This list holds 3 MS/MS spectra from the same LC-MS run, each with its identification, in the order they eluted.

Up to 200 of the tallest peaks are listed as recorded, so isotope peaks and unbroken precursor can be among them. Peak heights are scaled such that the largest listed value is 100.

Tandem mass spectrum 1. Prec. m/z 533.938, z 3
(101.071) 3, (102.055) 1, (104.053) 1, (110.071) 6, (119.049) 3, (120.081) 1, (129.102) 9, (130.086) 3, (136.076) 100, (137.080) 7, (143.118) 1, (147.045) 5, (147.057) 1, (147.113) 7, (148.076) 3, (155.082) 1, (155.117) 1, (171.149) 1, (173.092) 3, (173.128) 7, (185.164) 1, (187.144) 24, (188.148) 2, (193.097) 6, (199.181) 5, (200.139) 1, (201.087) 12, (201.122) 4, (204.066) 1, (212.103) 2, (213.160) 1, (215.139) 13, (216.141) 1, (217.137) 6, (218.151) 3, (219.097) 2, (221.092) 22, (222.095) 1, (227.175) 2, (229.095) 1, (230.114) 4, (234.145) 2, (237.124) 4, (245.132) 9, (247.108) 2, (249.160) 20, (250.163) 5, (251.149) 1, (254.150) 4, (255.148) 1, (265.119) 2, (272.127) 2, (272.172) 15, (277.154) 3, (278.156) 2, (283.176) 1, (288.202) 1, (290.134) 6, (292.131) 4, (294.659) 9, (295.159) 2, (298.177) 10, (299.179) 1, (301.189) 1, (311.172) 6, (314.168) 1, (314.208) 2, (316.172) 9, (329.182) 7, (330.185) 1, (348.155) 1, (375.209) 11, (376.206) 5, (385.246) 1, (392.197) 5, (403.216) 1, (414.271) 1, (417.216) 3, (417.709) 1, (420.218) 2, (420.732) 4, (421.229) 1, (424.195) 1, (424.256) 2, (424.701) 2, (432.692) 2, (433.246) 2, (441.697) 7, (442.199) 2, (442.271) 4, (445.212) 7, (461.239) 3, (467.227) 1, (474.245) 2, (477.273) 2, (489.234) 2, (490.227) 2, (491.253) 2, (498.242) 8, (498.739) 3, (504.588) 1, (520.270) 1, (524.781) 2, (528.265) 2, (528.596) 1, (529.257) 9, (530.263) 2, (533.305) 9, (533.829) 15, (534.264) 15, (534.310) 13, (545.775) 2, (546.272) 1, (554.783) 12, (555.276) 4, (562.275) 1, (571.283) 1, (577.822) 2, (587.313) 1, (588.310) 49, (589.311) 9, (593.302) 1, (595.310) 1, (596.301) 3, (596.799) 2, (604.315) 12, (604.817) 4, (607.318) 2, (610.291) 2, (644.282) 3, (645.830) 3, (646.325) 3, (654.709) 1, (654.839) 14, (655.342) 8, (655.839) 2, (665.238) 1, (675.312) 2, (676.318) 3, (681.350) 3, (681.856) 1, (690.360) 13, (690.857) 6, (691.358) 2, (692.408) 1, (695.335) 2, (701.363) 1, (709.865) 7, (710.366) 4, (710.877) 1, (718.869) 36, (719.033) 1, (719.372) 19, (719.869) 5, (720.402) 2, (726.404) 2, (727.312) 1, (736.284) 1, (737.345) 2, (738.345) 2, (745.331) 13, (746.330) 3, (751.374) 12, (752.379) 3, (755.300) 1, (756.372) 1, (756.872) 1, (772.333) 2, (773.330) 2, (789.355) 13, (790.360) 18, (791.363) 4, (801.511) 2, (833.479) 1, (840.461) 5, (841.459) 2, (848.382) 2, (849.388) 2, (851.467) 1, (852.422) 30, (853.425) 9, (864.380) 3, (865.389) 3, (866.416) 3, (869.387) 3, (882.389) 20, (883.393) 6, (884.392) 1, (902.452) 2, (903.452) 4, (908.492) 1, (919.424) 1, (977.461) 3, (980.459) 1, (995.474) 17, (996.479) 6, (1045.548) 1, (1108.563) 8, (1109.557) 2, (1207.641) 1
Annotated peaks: 147.113 y1 +K, 218.151 y2 +A, 392.197 y3 +C[+71.0371], 529.257 y4 +H, 644.282 y5 +D, 745.331 y6 +T, 882.389 y7 +H, 441.697 y7++, 995.474 y8 +L, 498.242 y8++, 1108.563 y9 +I, 554.783 y9++, 604.315 y10++ +V, 654.839 y11++ +T, 690.360 y12++ +A, 718.869 y13++ +G, 221.092 b2 +YG, 292.131 b3 +A, 129.102 y1-H2O, 130.086 y1-NH3, 200.139 y2-H2O, 201.122 y2-NH3, 727.312 y6-H2O, 864.380 y7-H2O, 432.692 y7-H2O++, 977.461 y8-H2O, 489.234 y8-H2O++, 545.775 y9-H2O++, 595.310 y10-H2O++, 645.830 y11-H2O++, 681.350 y12-H2O++, 709.865 y13-H2O++, 587.313 b6-H2O, 193.097 a2, 528.265 prec-NH3+++, 155.082 int AT-H2O, 173.092 int AT, 185.164 int VI-CO, 199.181 int IL-CO, 212.103 int GAT-H2O, 213.160 int VI, 227.175 int IL, 230.114 int GAT, 251.149 int LH, 314.208 int TVI, 329.182 int GATV, 385.246 int ATVI, 467.227 int LHTD, 110.071 imm. H, 136.076 imm. Y, 137.080 imm. Y M+1, 222.095 b2 M+1, 330.185 int GATV M+1, 442.199 y7++ M+1, 498.739 y8++ M+1, 528.596 prec-NH3+++ M+1, 530.263 y4 M+1, 546.272 y9-H2O++ M+1, 604.817 y10++ M+1, 655.342 y11++ M+1, 655.839 y11++ M+2, 681.856 y12-H2O++ M+1, 690.857 y12++ M+1, 691.358 y12++ M+2, 710.366 y13-H2O++ M+1, 719.372 y13++ M+1, 719.869 y13++ M+2, 746.330 y6 M+1, 883.393 y7 M+1, 884.392 y7 M+2, 996.479 y8 M+1, 1109.557 y9 M+1
Putative IDs:
1. YGATVILHTDHC[+71.0371]AK (strong, 90%)

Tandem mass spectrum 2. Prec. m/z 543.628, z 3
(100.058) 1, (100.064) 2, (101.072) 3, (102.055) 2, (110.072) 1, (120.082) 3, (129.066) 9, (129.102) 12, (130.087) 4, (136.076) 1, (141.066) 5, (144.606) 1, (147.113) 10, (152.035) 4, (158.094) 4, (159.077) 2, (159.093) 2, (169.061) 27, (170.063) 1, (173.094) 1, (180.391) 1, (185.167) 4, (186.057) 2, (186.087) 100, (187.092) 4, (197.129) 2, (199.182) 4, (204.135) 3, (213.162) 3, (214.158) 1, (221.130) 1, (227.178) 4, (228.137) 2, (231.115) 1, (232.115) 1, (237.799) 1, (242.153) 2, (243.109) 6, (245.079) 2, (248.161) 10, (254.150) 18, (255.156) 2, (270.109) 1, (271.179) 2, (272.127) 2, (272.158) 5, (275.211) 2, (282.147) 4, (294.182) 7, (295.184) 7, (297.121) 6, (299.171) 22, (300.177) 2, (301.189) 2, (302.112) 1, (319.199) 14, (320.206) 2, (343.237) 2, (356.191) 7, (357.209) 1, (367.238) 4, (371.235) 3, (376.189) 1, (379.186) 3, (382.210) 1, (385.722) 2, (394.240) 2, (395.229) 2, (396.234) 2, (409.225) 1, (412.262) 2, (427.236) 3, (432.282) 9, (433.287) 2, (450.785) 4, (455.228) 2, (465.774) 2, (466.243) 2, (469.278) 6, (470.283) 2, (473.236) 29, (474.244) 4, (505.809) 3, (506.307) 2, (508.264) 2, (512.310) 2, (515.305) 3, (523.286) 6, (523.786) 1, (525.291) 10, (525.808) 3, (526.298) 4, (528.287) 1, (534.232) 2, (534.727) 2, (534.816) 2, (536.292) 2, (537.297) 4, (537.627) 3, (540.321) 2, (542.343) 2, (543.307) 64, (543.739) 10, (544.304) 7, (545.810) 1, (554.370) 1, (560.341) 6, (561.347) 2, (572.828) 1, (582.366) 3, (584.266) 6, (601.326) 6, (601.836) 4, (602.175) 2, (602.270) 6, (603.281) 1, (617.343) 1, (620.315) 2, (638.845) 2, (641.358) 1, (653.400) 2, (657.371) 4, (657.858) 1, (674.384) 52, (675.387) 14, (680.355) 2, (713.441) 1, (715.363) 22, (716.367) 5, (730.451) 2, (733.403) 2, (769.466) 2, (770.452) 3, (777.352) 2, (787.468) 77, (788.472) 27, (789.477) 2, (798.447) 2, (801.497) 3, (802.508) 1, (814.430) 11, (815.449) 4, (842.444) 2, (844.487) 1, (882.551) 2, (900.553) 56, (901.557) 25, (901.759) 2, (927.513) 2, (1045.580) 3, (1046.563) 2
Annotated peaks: 147.113 y1 +K, 275.211 y2 +K, 730.451 y6, 801.497 y7 +A, 465.774 y8++ +E, 1045.580 y9 +D, 523.286 y9++, 572.828 y10++ +V, 601.326 y11++ +G, 186.087 b2 +QG, 427.236 b4 +QI, 129.102 y1-H2O, 130.087 y1-NH3, 713.441 y6-NH3, 169.061 b2-NH3, 297.121 b3-NH3, 409.225 b4-H2O, 466.243 b5-H2O, 680.355 b7-H2O, 101.072 a1, 158.094 a2, 537.297 prec-H2O+++, 272.127 int GVD, 102.055 imm. E, 170.063 b2-NH3 M+1, 187.092 b2 M+1, 523.786 y9++ M+1, 537.627 prec-H2O+++ M+1
Putative IDs:
1. QGQIGVDEAQDIVKK selected as M+1 (very strong, 98%)

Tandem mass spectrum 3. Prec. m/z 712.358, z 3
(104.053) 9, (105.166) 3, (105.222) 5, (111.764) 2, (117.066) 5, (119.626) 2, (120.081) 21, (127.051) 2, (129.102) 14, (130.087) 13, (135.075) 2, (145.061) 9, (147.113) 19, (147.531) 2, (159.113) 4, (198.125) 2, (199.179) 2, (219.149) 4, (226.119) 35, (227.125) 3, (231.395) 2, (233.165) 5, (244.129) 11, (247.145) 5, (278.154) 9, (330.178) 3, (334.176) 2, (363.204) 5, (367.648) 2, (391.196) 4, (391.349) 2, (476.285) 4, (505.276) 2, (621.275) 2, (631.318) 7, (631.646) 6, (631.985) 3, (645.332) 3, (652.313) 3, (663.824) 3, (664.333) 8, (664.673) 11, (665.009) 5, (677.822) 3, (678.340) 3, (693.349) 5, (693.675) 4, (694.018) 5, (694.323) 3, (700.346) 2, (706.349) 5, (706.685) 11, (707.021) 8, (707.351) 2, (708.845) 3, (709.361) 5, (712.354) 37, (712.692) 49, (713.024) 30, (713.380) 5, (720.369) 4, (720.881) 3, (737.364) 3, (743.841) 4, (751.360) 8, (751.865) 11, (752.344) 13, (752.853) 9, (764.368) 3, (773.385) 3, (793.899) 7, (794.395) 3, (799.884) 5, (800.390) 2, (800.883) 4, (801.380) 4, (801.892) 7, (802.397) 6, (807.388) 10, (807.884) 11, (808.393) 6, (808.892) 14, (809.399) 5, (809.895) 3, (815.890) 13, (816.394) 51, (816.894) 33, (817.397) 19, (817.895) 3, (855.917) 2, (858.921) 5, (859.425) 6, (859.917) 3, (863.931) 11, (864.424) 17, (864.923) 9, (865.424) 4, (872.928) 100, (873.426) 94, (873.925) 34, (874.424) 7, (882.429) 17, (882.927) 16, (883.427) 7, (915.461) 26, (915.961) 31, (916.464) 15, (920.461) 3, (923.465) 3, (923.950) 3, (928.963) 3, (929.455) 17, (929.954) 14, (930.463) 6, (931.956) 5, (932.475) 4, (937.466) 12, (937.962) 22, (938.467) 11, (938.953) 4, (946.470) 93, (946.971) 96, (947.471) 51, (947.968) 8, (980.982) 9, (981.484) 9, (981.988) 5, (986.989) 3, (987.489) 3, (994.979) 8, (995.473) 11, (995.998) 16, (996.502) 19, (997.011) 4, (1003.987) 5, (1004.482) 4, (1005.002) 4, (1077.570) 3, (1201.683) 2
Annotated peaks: 147.113 y1 +K, 278.154 y2 +M, 505.276 y4 +NL, 652.313 y11++, 708.845 y12++ +L, 816.394 y14++ +SQ, 872.928 y15++ +L, 946.470 y16++ +F, 631.318 y16+++, 995.998 y17++ +V, 664.333 y17+++, 693.349 y18+++ +S, 145.061 b2 +GS, 244.129 b3 +V, 391.196 b4 +F, 129.102 y1-H2O, 130.087 y1-NH3, 700.346 y12-NH3++, 764.368 y13-NH3++, 807.388 y14-H2O++, 863.931 y15-H2O++, 864.424 y15-NH3++, 937.466 y16-H2O++, 937.962 y16-NH3++, 986.989 y17-H2O++, 127.051 b2-H2O, 226.119 b3-H2O, 117.066 a2, 363.204 a4, 706.349 prec-H2O+++, 706.685 prec-NH3+++, 712.354 prec+++, 219.149 int VF-CO, 247.145 int VF, 334.176 int SVF, 104.053 imm. M, 120.081 imm. F, 227.125 b3-H2O M+1, 664.673 y17+++ M+1, 665.009 y17+++ M+2, 707.021 prec-NH3+++ M+1, 707.351 prec-NH3+++ M+2, 712.692 prec+++ M+1, 713.024 prec+++ M+2, 807.884 y14-H2O++ M+1, 808.393 y14-H2O++ M+2, 816.894 y14++ M+1, 817.397 y14++ M+2, 817.895 y14++ M+3, 864.923 y15-NH3++ M+1, 865.424 y15-NH3++ M+2, 873.426 y15++ M+1, 873.925 y15++ M+2, 874.424 y15++ M+3, 938.467 y16-NH3++ M+1, 946.971 y16++ M+1, 947.471 y16++ M+2, 947.968 y16++ M+3, 987.489 y17-H2O++ M+1, 996.502 y17++ M+1, 997.011 y17++ M+2
Putative IDs:
1. GSVFLSQLGYIIGQENLMK, carrying a calcium ion in place of two protons (+37.947 Da) at an undetermined site (strong, 90%)

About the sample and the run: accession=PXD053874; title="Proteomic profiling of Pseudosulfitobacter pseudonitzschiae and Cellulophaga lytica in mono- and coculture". The study's record names Cellulophaga lytica and Pseudosulfitobacter pseudonitzschiae. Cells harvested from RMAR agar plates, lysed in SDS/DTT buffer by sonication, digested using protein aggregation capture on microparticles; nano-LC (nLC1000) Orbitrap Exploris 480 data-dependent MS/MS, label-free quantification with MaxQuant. Experimental condition: material: cells from agar colonies; medium: RMAR agar (1.2% agar). Enzymatic digestion was performed using trypsin. These are HCD spectra acquired on Orbitrap Exploris 480.